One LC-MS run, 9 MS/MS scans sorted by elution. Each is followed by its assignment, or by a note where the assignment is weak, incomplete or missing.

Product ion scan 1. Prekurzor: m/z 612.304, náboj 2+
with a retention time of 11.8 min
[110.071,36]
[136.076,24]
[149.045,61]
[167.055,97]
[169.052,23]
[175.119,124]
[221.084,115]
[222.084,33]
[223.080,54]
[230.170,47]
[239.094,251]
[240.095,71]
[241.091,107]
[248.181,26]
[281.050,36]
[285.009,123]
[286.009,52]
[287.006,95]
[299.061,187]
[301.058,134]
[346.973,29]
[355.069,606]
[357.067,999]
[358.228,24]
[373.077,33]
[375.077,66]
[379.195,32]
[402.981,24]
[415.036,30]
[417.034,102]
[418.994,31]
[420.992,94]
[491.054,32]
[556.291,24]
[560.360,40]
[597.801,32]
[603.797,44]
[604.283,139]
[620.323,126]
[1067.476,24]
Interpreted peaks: 110.07 -> Imm-H | 136.08 -> Imm-Y | 175.12 -> y1 | 230.17 -> tag ion | 358.23 -> b1 | 379.20 -> b4(2+) | 604.28 -> y4 | 620.32 -> b3
Assignment: (tmt)-QFDHYER
Est. probability: 60%

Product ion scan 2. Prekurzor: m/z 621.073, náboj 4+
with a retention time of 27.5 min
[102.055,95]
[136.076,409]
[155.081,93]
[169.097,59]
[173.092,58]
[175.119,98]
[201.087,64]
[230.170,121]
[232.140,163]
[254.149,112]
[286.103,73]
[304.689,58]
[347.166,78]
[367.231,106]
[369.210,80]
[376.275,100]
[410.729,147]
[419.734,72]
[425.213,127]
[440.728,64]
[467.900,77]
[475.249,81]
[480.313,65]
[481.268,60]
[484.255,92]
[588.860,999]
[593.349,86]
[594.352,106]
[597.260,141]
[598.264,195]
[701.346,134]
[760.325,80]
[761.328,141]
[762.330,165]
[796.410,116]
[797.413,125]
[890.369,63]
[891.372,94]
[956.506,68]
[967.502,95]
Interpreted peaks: 102.06 -> Imm-E | 175.12 -> y1 | 230.17 -> tag ion | 232.14 -> y2 | 254.15 -> int PGV | 304.69 -> b3(2+) | 347.17 -> y3 | 367.23 -> b1 | 369.21 -> b4(2+) | 410.73 -> b5-H2O(2+) | 419.73 -> b5(2+) | 467.90 -> y13(3+) | 475.25 -> b6-H2O(2+) | 480.31 -> b2 | 484.26 -> b6(2+) | 701.35 -> y13(2+) | 967.50 -> b6
Assignment: (tmt)-HIQETEIPGVIVAEHHDN(deam)GR
Est. probability: 90%
Formula: C104[13C]4H170N31[15N]O35

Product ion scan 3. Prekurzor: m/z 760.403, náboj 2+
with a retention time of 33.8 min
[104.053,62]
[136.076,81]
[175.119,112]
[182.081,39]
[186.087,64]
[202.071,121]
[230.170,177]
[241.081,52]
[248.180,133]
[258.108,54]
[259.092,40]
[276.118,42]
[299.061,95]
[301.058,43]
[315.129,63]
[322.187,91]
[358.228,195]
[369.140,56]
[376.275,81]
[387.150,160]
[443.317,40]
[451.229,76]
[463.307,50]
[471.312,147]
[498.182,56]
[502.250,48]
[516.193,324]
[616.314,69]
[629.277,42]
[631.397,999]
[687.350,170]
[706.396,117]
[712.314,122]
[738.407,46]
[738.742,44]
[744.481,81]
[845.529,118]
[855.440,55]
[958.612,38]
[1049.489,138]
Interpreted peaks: 175.12 -> y1 | 230.17 -> tag ion | 322.19 -> y2 | 358.23 -> b1 | 443.32 -> a2 | 451.23 -> y3 | 471.31 -> b2 | 1049.49 -> y9
Assignment: (tmt)-QIPIGSEDEFR
Est. probability: 99%
Formula: C64[13C]4H107N16[15N]O22

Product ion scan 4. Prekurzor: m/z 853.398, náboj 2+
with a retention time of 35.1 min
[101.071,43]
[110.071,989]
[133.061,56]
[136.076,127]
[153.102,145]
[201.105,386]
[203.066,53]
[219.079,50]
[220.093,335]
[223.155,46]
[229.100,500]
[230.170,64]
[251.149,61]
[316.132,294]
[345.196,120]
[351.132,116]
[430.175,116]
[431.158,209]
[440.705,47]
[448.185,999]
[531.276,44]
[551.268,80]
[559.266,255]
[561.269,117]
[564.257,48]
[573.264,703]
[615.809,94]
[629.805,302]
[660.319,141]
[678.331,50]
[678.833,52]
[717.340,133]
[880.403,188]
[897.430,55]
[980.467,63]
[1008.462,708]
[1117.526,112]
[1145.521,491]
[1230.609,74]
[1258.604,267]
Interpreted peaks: 101.07 -> Imm-Q | 110.07 -> Imm-H | 133.06 -> y1 | 136.08 -> Imm-Y | 201.11 -> int PM-CO | 203.07 -> y2-NH3 | 219.08 -> int MS | 220.09 -> y2 | 223.16 -> int HL-CO | 229.10 -> int PM | 230.17 -> tag ion | 251.15 -> int HL | 316.13 -> int PMS | 345.20 -> b1 | 351.13 -> y3 | 430.18 -> y4-H2O | 431.16 -> y4-NH3 | 448.19 -> y4 | 531.28 -> b2 | 561.27 -> y5 | 564.26 -> b7-H2O(2+) | 573.26 -> b7(2+) | 629.81 -> b8(2+) | 660.32 -> b3 | 678.33 -> b9(2+) | 678.83 -> b9(2+)+i | 717.34 -> b4 | 880.40 -> b5 | 980.47 -> a6 | 1008.46 -> b6 | 1117.53 -> a7 | 1145.52 -> b7 | 1230.61 -> a8 | 1258.60 -> b8
Assignment: (tmt)-DWEGYQHLPMSN
Est. probability: 99%
Formula: C73[13C]4H109N18[15N]O23S

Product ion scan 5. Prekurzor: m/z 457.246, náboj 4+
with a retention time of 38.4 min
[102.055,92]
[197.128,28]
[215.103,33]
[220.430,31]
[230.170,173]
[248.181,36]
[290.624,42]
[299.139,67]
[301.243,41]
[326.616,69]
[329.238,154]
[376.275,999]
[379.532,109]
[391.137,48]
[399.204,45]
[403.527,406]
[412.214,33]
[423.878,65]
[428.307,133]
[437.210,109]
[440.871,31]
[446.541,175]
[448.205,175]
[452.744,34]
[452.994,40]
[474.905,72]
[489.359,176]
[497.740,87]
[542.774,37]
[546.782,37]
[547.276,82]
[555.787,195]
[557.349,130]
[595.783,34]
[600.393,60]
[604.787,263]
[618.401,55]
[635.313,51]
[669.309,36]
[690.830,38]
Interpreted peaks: 102.06 -> Imm-E | 215.10 -> int VD | 230.17 -> tag ion | 301.24 -> a1 | 329.24 -> b1 | 376.28 -> y1 | 428.31 -> b2 | 452.74 -> parent-H2O(4+) | 452.99 -> parent-NH3(4+) | 489.36 -> y2 | 542.77 -> y7(2+) | 557.35 -> b3 | 600.39 -> y3-H2O | 618.40 -> y3 | 635.31 -> y9(2+) | 690.83 -> y10-H2O(2+)
Assignment: (tmt)-VVEGQDVVDEIK(tmt) plus a calcium ion in place of two protons (+37.947 Da), site not determined
Est. probability: 90%

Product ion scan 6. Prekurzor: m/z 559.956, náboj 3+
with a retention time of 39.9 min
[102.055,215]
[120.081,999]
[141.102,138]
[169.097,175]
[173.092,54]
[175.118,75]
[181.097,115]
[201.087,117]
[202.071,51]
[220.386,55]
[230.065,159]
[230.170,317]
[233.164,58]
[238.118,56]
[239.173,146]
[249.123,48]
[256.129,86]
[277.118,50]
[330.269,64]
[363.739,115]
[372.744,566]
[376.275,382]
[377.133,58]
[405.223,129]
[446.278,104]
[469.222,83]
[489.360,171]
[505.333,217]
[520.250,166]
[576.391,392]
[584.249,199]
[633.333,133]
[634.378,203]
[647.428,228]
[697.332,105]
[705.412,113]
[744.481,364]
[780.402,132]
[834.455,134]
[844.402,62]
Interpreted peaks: 102.06 -> Imm-E | 120.08 -> Imm-F | 175.12 -> y1 | 230.17 -> tag ion | 330.27 -> a1 | 405.22 -> y3-CH4SO | 469.22 -> y3 | 505.33 -> b2 | 520.25 -> y4-CH4SO | 584.25 -> y4 | 633.33 -> y5-CH4SO | 634.38 -> b3 | 697.33 -> y5 | 705.41 -> b4 | 780.40 -> y6-CH4SO | 834.46 -> b5 | 844.40 -> y6
Assignment: K(tmt)FEAEFLDFM(ox)R
Est. probability: 98%
Formula: C75[13C]4H117N16[15N]O21S

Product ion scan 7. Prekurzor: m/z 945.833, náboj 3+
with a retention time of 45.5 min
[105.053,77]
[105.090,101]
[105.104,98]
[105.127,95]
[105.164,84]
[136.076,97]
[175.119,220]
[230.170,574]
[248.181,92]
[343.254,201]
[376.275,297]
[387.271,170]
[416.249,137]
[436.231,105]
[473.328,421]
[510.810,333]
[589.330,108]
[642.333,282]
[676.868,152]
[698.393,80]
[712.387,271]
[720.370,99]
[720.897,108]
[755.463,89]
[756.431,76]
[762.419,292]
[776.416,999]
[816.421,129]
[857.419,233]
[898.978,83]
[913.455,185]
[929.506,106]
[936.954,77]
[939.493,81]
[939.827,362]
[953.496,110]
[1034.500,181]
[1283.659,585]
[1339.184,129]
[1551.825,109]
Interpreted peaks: 230.17 -> tag ion | 343.25 -> b1 | 376.28 -> y1 | 720.37 -> y3-H2O | 756.43 -> b9(2+) | 898.98 -> y10(2+) | 939.83 -> parent-H2O(3+)
Assignment: (tmt)-LNELPQDK(tmt)DAEILC(cam)W(ox)C(cam)K(tmt)
Est. probability: 25%

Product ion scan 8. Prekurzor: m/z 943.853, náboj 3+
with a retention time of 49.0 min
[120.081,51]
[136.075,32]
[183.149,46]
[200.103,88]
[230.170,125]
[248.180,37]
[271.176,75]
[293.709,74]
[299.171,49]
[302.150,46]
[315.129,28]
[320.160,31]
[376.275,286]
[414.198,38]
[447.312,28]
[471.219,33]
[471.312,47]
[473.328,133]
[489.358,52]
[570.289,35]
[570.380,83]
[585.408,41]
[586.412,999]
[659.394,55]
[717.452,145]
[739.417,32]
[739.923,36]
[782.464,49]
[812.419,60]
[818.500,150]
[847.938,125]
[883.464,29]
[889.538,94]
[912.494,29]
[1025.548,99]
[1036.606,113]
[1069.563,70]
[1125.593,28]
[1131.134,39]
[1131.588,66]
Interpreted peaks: 120.08 -> Imm-F | 200.10 -> b3 | 230.17 -> tag ion | 271.18 -> a4 | 293.71 -> y3(2+) | 299.17 -> b4 | 302.15 -> int FAT-H2O | 320.16 -> int FAT | 376.28 -> y1 | 414.20 -> b5 | 471.22 -> b6 | 489.36 -> y2 | 570.29 -> b7 | 586.41 -> y3 | 717.45 -> y4 | 812.42 -> b9 | 818.50 -> y5 | 847.94 -> b17(2+) | 889.54 -> y6 | 1036.61 -> y7 | 1069.56 -> b11
Assignment: AGAVDGVEITRPIETNAVFATMPLK(tmt)
Est. probability: 99%
Formula: C123[13C]4H210N31[15N]O38S

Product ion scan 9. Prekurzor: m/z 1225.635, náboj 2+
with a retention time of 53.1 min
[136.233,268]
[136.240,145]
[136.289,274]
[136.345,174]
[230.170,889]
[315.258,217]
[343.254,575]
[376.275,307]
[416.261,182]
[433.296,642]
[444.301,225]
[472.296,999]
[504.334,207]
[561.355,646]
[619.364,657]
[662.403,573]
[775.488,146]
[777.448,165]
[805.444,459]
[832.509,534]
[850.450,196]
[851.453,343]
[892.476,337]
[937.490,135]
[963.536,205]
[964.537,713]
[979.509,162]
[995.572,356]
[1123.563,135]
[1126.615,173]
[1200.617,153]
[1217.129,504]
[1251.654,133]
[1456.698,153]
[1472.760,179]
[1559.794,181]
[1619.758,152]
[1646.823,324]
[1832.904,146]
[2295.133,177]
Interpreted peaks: 230.17 -> tag ion | 315.26 -> a1 | 343.25 -> b1 | 416.26 -> y3 | 444.30 -> a2 | 472.30 -> b2
Assignment: (tmt)-LEYSVDSNLPQWLSGDQLR as its M+1 isotope
Est. probability: 40%

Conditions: Taxonomy: Oceanidesulfovibrio marinus. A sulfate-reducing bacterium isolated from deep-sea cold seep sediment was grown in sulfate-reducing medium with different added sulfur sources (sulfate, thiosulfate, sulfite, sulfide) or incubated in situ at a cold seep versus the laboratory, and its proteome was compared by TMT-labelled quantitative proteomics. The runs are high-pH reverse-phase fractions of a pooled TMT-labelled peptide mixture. Recorded for this sample: run type: fraction series; strain: CS1; material: cells. Digestion was done with trypsin. The mass spectrometer used was Q Exactive Plus, with HCD as the fragmentation method.